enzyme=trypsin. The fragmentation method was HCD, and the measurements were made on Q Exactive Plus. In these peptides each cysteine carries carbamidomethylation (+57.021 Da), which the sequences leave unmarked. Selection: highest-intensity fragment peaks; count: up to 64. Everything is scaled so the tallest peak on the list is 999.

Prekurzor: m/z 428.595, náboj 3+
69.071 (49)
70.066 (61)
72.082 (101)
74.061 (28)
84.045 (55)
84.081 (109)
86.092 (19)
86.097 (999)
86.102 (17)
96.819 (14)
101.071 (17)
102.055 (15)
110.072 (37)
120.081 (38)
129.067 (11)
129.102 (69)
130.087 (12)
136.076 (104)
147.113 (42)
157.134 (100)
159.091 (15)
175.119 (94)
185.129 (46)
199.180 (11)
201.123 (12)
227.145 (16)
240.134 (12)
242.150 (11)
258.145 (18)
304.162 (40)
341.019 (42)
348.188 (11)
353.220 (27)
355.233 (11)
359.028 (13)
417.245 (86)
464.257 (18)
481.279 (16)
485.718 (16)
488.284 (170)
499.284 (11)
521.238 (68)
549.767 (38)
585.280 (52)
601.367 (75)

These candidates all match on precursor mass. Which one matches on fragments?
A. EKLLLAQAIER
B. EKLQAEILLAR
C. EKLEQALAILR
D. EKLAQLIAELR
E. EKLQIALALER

E. b and y ions matched: 5 for A, 3 for B, 2 for C, 5 for D and 7 for E.

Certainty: almost certain, 99%
Peak assignments:
ion	m/z
imm(E-H2O)	84.05
imm(K-NH3)	84.08
imm(L/I)	86.10
imm(Q)	101.07
a1	102.06
IA-CO internal	157.13
y1	175.12
IA internal	185.13
b2-H2O	240.13
LQ internal	242.15
b2	258.15
y2	304.16
b3-H2O	353.22
LQI internal	355.23
y3	417.25
b4-H2O	481.28
y4	488.28
b4	499.28
y5	601.37